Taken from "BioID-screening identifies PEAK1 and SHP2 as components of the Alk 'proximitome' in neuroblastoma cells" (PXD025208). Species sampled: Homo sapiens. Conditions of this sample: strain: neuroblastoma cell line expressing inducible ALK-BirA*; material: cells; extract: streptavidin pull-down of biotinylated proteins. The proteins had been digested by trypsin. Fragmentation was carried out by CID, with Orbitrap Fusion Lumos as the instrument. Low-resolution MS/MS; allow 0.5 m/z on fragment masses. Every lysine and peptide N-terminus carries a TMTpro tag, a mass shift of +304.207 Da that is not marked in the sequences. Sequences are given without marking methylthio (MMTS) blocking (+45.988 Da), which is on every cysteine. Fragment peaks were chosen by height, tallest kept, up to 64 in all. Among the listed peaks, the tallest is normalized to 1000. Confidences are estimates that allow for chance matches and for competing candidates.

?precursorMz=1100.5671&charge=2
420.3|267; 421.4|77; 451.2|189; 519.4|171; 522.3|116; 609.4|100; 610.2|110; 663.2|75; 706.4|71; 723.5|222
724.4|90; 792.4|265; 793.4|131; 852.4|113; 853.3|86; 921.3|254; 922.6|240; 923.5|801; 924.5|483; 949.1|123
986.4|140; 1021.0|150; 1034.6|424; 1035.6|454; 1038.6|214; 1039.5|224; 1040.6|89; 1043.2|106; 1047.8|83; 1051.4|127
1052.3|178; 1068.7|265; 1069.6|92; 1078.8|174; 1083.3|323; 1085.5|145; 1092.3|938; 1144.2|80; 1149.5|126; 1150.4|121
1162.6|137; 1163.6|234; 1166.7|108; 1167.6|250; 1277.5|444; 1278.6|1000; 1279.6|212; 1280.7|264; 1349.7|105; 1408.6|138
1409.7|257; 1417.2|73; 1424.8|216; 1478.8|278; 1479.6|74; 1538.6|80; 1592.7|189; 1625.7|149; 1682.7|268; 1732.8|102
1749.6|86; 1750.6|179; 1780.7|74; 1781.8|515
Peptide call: DVGSEEIQDAENSAK
Confidence: 99%
Molecular formula: C79[13C]14H152N20[15N]4O36
Precursor mass error: +2.0 ppm
Intensity explained: 38%
Backbone bonds with an ion: 13 of 14
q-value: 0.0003
Organism: Homo sapiens
Order not fixed by the main ion series: G3-S4
Peaks accounted for: 420.3 b1; 421.4 b1 iso1; 451.2 y1; 519.4 b2; 522.3 y2; 609.4 y3; 663.2 b4; 706.4 y4-NH3; 723.5 y4; 724.4 y4 iso1; 792.4 b5; 793.4 b5 iso1; 852.4 y5; 921.3 b6; 923.5 y6; 924.5 y6 iso1; 1034.6 b7; 1038.6 y7; 1149.5 y8-NH3; 1162.6 b8; 1166.7 y8; 1277.5 b9; 1408.6 y10; 1732.8 b14-NH3; 1749.6 b14; 1780.7 y14